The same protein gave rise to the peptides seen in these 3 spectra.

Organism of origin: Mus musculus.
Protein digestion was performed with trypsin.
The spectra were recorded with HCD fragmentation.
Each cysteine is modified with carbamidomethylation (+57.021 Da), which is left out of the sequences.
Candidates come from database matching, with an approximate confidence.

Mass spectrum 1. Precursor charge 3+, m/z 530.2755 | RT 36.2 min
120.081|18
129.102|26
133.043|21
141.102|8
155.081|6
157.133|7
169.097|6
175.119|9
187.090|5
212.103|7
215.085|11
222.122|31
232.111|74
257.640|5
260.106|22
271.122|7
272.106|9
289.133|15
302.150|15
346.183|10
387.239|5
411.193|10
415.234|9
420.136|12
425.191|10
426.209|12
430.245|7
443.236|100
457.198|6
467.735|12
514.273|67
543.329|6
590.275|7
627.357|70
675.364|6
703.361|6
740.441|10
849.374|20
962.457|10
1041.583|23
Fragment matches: 175.119 [y1], 346.183 [y3], 443.236 [y4], 222.122 [y4(2+)], 514.273 [y5], 257.640 [y5(2+)], 627.357 [y6], 740.441 [y7], 1041.583 [y10], 260.106 [b2], 420.136 [b3], 849.374 [b7], 425.191 [b7(2+)], 962.457 [b8], 426.209 [y4-17], 133.043 [a1], 232.111 [a2], 141.102 [AP-28 internal], 155.081 [PG internal], 169.097 [AP internal], 212.103 [PN internal], 289.133 [CK internal], 302.150 [PGF internal], 415.234 [PGFI internal], 430.245 [KPGF internal], 120.081 [immonium F]
Top hit: CVCKPGFILAPNGR (99%)

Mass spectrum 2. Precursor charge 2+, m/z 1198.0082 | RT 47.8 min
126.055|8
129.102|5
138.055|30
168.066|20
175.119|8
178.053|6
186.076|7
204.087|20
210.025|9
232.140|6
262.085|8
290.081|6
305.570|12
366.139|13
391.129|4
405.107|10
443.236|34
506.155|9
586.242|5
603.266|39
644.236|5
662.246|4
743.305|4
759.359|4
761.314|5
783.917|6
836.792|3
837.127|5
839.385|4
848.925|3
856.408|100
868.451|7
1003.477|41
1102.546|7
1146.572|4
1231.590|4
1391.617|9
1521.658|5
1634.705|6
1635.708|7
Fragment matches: 175.119 [y1], 232.140 [y2], 443.236 [y4], 603.266 [y5], 759.359 [y7], 856.408 [y8], 1003.477 [y9], 1102.546 [y10], 1231.590 [y11], 1391.617 [y12], 1634.705 [y14], 662.246 [b6], 761.314 [b7], 586.242 [y5-17], 839.385 [y8-17], 644.236 [b6-18], 743.305 [b7-18], 129.102 [a2], 262.085 [TC internal], 290.081 [CE internal], 391.129 [TCE internal], 405.107 [CED internal], 506.155 [TCED internal], 1635.708 [y14 13C]
Top hit: GVTCEDVNECEVFPGVCPNGR (99%)

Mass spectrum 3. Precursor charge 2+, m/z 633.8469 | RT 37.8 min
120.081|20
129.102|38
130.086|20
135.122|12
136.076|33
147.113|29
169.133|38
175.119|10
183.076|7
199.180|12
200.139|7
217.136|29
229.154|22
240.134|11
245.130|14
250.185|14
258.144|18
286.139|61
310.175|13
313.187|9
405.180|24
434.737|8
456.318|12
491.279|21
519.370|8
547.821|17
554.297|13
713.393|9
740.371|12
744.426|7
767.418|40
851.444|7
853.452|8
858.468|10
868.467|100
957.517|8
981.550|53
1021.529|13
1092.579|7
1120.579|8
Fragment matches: 147.113 [y1], 310.175 [y2], 554.297 [y4], 767.418 [y6], 868.467 [y7], 434.737 [y7(2+)], 981.550 [y8], 491.279 [y8(2+)], 547.821 [y9(2+)], 286.139 [b3], 713.393 [b7], 957.517 [b9], 1120.579 [b10], 129.102 [y1-18], 130.086 [y1-17], 851.444 [y7-17], 258.144 [a3], 1092.579 [a10], 217.136 [PF-28 internal], 245.130 [PF internal], 120.081 [immonium F], 136.076 [immonium Y]
Top hit: GDILTGRPFYK (99%)

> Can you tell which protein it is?
Fibrillin-2 (Fbn2, Q61555).